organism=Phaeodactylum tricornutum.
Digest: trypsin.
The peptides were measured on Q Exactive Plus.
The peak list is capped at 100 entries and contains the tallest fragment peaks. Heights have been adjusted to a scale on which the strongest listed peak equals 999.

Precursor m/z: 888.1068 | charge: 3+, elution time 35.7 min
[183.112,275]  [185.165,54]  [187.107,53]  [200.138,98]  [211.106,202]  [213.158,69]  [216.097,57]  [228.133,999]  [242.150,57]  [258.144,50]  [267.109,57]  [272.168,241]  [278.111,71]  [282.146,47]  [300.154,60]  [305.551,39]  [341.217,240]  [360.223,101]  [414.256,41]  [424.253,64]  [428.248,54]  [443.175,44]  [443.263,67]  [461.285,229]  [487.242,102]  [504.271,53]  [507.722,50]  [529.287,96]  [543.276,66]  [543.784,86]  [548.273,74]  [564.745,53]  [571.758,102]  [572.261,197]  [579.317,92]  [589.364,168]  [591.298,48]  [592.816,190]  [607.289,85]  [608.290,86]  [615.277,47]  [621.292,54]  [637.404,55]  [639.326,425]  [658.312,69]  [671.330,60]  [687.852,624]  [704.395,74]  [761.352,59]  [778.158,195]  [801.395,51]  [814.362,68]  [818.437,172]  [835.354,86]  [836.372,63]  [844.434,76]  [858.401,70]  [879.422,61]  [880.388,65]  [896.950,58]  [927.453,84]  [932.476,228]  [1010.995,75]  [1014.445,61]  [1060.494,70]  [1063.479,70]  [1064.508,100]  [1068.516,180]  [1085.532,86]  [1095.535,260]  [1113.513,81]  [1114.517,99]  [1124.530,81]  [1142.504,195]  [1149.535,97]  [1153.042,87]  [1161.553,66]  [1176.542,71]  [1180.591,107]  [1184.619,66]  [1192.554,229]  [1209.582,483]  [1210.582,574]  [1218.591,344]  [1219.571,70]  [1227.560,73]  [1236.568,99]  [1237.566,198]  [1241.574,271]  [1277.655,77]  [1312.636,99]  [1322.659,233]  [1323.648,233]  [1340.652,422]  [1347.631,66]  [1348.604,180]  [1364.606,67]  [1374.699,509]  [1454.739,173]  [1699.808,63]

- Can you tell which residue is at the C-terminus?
  K (lysine).

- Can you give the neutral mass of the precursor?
  From (m/z − 1.00728) × 3 we get 2661.299 Da.

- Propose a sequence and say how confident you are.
  LNLE(+57.02)DNDRDVVINYNNDKTNVK
Estimated confidence: highly likely, 85%
Competing matches: another sequence or form (less likely, 15%)

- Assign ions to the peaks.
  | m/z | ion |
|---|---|
| 360.22 | y3 |
| 589.36 | y5 |
| 704.40 | y6 |
| 818.44 | y7 |
| 932.48 | y8 |
| 1095.54 | y9 |
| 548.27 | y9++ |
| 1209.58 | y10 |
| 1322.66 | y11 |
| 1011.00 | y17++ |
| 1068.52 | y18++ |
| 1161.55 | y19++ |
| 228.13 | b2 |
| 341.22 | b3 |
| 1142.50 | b9 |
| 571.76 | b9++ |
| 1241.57 | b10 |
| 621.29 | b10++ |
| 1340.65 | b11 |
| 443.26 | y4-H2O |
| 1192.55 | y10-NH3 |
| 1153.04 | y19-NH3++ |
| 211.11 | b2-NH3 |
| 200.14 | a2 |
| 1114.52 | a9 |
| 1210.58 | y10 M+1 |

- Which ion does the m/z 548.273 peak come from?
  m/z 548.273, ion y9++, the last 9 residues (YNNDKTNVK), charge 2+.